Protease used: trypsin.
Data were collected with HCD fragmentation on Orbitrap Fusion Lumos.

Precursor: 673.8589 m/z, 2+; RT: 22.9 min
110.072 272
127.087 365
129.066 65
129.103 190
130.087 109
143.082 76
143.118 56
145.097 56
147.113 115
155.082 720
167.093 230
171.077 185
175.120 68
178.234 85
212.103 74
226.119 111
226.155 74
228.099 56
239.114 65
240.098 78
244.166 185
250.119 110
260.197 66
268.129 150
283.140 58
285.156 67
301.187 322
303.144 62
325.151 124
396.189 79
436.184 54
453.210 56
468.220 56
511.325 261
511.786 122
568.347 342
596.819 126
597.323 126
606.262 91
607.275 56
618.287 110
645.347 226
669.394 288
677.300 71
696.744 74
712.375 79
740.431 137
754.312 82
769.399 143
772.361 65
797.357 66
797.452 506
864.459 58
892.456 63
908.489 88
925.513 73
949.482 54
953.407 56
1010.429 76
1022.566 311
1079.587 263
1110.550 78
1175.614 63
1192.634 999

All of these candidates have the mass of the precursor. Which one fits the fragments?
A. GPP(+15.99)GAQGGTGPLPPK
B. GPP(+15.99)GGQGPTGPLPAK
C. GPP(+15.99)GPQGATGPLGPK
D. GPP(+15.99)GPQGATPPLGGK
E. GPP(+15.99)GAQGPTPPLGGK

Candidate C.

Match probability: 0.90
Peaks accounted for: 127.09 is a2, 129.07 is internal GA, 129.10 is y1-H2O, 130.09 is y1-NH3, 143.08 is internal P(+15.99)G-CO, 147.11 is y1, 155.08 is b2, 171.08 is internal P(+15.99)G, 226.12 is internal PQ, 226.16 is y2-H2O, 244.17 is y2, 250.12 is b3-H2O, 268.13 is b3, 283.14 is internal GPQ, 301.19 is y3, 325.15 is b4, 396.19 is internal P(+15.99)GPQ, 453.21 is internal P(+15.99)GPQG, 511.33 is y5, 511.79 is y11++, 568.35 is y6, 596.82 is y13++, 597.32 is y13++ M+1, 645.35 is y14++, 669.39 is y7, 740.43 is y8, 797.45 is y9, 908.49 is y10-NH3, 925.51 is y10, 1022.57 is y11, 1079.59 is y12, 1175.61 is y13-NH3, 1192.63 is y13